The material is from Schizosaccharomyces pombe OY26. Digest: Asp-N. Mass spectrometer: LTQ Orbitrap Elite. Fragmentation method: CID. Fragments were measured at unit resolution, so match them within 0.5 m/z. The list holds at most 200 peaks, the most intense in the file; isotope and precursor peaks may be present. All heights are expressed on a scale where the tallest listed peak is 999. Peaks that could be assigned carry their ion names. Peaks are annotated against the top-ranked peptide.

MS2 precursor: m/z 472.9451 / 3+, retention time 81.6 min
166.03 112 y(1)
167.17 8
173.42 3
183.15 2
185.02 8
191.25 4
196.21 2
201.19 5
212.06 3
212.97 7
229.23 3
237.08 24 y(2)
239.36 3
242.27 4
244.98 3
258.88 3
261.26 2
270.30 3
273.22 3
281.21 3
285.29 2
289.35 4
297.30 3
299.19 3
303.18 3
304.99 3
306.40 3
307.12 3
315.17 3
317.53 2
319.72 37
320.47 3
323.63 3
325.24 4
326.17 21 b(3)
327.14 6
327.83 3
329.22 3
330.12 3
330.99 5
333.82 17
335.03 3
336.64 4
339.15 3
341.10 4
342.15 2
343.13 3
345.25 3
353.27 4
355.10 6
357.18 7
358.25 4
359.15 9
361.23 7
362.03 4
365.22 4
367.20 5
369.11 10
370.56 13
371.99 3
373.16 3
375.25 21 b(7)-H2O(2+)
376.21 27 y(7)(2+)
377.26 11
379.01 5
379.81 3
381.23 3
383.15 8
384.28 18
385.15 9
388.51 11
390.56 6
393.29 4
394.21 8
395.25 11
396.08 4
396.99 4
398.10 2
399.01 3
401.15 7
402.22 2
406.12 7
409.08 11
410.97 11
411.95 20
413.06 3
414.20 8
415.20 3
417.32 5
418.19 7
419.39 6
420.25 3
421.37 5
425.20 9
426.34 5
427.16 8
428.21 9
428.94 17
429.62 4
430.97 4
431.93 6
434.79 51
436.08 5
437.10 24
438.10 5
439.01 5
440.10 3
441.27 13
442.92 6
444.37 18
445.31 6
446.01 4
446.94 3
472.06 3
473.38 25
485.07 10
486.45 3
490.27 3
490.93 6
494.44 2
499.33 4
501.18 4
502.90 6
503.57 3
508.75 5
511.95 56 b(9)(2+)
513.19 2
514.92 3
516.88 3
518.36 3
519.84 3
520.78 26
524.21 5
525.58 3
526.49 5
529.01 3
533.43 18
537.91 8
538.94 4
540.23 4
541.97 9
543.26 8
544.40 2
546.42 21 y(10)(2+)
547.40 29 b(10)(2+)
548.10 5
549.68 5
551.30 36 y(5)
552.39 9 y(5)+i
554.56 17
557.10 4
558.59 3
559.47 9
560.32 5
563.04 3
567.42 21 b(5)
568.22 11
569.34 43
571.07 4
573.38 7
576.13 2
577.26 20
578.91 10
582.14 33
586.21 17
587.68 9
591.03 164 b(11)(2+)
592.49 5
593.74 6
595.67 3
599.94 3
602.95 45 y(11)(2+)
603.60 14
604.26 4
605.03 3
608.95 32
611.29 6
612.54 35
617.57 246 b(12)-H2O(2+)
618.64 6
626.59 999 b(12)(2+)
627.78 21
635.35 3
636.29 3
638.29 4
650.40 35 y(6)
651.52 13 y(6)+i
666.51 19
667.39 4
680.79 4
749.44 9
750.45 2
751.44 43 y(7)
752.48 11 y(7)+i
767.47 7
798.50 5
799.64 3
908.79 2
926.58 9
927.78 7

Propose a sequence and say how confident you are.
* DPIKIVTVRASAF (confidence 0.99)

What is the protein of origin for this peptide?
Probable electron transfer flavoprotein subunit alpha, mitochondrial (SPAC27D7.06, P78790), residues 170 to 182.

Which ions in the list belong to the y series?
y1, y2, y5, y6, y7, y10 and y11.